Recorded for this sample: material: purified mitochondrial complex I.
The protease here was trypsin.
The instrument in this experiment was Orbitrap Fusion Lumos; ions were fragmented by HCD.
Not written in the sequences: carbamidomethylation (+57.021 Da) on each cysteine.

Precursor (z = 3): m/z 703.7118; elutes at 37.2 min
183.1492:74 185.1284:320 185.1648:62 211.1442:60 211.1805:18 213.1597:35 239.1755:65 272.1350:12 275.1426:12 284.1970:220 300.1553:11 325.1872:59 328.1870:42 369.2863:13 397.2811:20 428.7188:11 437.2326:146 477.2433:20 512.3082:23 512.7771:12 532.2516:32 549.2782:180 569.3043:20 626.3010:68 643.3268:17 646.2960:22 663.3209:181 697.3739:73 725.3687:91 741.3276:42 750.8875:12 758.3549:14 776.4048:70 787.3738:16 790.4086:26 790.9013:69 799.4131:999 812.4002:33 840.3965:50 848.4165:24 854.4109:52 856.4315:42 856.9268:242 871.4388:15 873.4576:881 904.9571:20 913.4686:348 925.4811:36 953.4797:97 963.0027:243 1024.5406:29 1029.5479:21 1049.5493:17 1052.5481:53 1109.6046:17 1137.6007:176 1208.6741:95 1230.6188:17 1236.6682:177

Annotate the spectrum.
internal PL-CO at 183.1492, b2 at 185.1284, internal LV-CO at 185.1648, internal PL at 211.1442, internal LV at 213.1597, y2-NH3 at 272.1350, y4++ at 275.1426, b3 at 284.1970, internal PLN at 325.1872, internal VID at 328.1870, a4 at 369.2863, b4 at 397.2811, y7-NH3++ at 428.7188, y7++ at 437.2326, b5 at 512.3082, y4-NH3 at 532.2516, y4 at 549.2782, b11++ at 569.3043, internal PNRSNG at 626.3010, y5-NH3 at 646.2960, y5 at 663.3209, y13++ at 750.8875, y6 at 776.4048, y14-H2O++ at 790.4086, y14-NH3++ at 790.9013, y14++ at 799.4131, y15-NH3++ at 848.4165, y7-NH3 at 856.4315, y15++ at 856.9268, y7 at 873.4576, y16-NH3++ at 904.9571, y16++ at 913.4686, y17++ at 963.0027, y9 at 1029.5479, a11 at 1109.6046, b11 at 1137.6007, a12 at 1208.6741, y11 at 1230.6188, b12 at 1236.6682

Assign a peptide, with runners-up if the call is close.
ALVIDPNRSNGVPLNPYNR
Probability: 0.99

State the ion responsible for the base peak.
m/z 799.4131 is assigned as y14++, that is, the last 14 residues (PNRSNGVPLNPYNR), charge 2+.